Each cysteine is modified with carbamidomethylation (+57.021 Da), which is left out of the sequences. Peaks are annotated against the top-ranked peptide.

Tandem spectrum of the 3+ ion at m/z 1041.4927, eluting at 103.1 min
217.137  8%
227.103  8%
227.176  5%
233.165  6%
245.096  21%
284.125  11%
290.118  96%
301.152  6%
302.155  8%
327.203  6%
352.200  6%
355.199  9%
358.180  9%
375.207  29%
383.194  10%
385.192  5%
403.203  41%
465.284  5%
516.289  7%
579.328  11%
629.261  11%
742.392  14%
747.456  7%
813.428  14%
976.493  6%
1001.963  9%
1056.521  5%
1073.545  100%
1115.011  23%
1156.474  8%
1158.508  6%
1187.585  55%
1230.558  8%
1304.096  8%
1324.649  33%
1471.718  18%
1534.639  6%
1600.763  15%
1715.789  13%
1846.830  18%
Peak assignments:
y2 +YR(+14.02) 352.200
y3 +L 465.284
y4 +N 579.328
y5 +Y 742.392
y6 +A 813.428
y7 +Y 976.493
y8 +P 1073.545
y9 +N 1187.585
y10 +H 1324.649
y11 +F 1471.718
y12 +E 1600.763
y13 +D 1715.789
y14 +M 1846.830
y16^2+ +GV 1001.963
y18^2+ +PE 1115.011
y21^2+ +SGS 1230.558
y22^2+ +F 1304.096
b3 +TGM 290.118
b4 +I 403.203
b5 +I 516.289
y8-17 1056.521
b4-18 385.192
a4 375.207
internal PE 227.103
internal II 227.176
internal PEG 284.125
internal GMI 302.155
internal PEGV 383.194
internal PEGVMD 629.261
Putative peptide: TGMIIFSGSPEGVMDEFHNPYAYNLYR(+14.02)
Probability: 90%
Chemical formula: C142H204N34O42S2
Intensity explained: 87%
Cleavages seen: 19 of 26
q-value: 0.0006
Protein match: Hydrazine synthase subunit alpha (kuste2861, Q1Q0T2)
Location: 190-216
Organism: Kuenenia stuttgartiensis
Precursor neutral mass: 3121.456 Da
Order not fixed by the main ion series: T1-M3, S7-S9, P10-E11, G12-V13, Y26-R27

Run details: The study's record names Candidatus Kuenenia stuttgartensis and Candidatus Brocadia sapporoensis. Conditions of this sample: material: enrichment culture biomass. The enzyme used for digestion was trypsin. Instrument = Q Exactive; fragmentation = HCD.